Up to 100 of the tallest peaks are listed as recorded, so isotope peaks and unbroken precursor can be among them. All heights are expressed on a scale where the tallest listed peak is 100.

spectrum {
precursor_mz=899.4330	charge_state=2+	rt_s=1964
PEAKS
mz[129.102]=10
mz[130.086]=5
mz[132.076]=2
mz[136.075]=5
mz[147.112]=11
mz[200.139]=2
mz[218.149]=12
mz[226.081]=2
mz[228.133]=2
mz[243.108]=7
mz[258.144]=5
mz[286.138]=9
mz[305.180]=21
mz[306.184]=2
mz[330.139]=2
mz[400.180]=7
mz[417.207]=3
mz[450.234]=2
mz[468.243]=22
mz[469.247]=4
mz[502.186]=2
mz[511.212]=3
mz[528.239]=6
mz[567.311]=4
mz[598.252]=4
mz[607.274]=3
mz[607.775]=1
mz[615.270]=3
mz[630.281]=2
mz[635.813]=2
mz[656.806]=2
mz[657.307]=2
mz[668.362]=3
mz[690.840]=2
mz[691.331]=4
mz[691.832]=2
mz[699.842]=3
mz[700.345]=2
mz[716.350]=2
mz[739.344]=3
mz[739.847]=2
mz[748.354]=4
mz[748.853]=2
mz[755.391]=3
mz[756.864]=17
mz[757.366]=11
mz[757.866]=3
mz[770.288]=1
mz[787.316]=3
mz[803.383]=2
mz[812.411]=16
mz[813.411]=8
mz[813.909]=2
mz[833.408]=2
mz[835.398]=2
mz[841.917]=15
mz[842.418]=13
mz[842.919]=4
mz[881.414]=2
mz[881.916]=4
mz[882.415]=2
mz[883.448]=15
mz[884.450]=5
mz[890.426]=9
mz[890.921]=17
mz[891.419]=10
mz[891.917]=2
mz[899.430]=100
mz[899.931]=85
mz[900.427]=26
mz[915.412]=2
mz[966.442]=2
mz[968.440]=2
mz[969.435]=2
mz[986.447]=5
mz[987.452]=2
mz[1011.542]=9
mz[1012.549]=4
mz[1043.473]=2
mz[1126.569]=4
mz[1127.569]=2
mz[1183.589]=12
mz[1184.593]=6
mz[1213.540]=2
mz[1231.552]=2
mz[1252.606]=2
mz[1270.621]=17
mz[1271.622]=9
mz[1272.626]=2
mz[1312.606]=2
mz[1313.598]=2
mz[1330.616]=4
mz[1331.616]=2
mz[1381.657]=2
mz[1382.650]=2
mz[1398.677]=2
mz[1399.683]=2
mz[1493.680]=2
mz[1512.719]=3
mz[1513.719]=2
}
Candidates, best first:
* DGINQSGDKAGSTVYSAK | very high, 99%
Modified residues: none
Calculated monoisotopic mass: 1796.8541 Da
Species: Vibrio cholerae
Interpreted peaks: 899.430 precursor++, 899.931 precursor++ iso1, 900.427 precursor++ iso2, 468.243 y(4), 305.180 y(3), 1270.621 y(13), 756.864 y(15)++, 890.921 precursor-NH3++, 812.411 y(8), 883.448 y(9), 841.917 y(17)++, 842.418 y(17)++ iso1, 218.149 y(2), 1183.589 y(12), 147.112 y(1), 757.366 y(15)++ iso1, 891.419 precursor-NH3++ iso1, 129.102 y(1)-H2O, 286.138 b(3), 890.426 precursor-H2O++, 1271.622 y(13) iso1, 1011.542 y(10), 813.411 y(8) iso1, 243.108 int. NQ, 400.180 b(4), 528.239 b(5), 1184.593 y(12) iso1, 136.075 imm. Y, 130.086 y(1)-NH3, 884.450 y(9) iso1, 986.447 b(10), 258.144 a(3), 691.331 y(14)-NH3++, 748.354 y(15)-NH3++, 1012.549 y(10) iso1, 842.919 y(17)++ iso2, 567.311 y(5), 469.247 y(4) iso1, 1330.616 b(14), 1126.569 y(11), 787.316 b(8), 699.842 y(14)++, 668.362 y(6), 511.212 b(5)-NH3, 615.270 b(6), 1512.719 y(15), 755.391 y(7), 607.274 b(13)-H2O++, 757.866 y(15)++ iso2, 1398.677 y(14), 891.917 precursor-NH3++ iso2, 1381.657 y(14)-NH3, 748.853 y(15)-NH3++ iso1, 200.139 y(2)-H2O, 690.840 y(14)-H2O++, 1331.616 b(14) iso1, 1231.552 b(13), 635.813 y(13)++, 700.345 y(14)++ iso1, 1493.680 b(15), 306.184 y(3) iso1, 691.832 y(14)-NH3++ iso1, 987.452 b(10) iso1, 968.440 b(10)-H2O, 1313.598 b(14)-NH3, 1399.683 y(14) iso1, 969.435 b(10)-H2O iso1, 1513.719 y(15) iso1, 1272.626 y(13) iso2, 1252.606 y(13)-H2O, 1043.473 b(11), 228.133 int. IN, 1312.606 b(14)-H2O, 833.408 y(17)-NH3++, 1213.540 b(13)-H2O, 1382.650 y(14)-NH3 iso1, 656.806 b(14)-H2O++, 915.412 b(9), 657.307 b(14)-H2O++ iso1, 1127.569 y(11) iso1, 450.234 y(4)-H2O, 330.139 int. NQS, 607.775 b(13)-H2O++ iso1, 770.288 b(8)-NH3

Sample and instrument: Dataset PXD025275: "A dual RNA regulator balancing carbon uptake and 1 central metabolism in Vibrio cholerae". Sample: Vibrio cholerae O1 biovar El Tor str. N16961. Recorded for this sample: material: cell lysate immunoprecipitate; genotype: wild type with SPA-tagged vcdP over-expression plasmid; treatment: anti-FLAG pull-down; medium: LB; time: mid-log phase. enzyme=trypsin. Acquisition: HCD on Q Exactive Plus.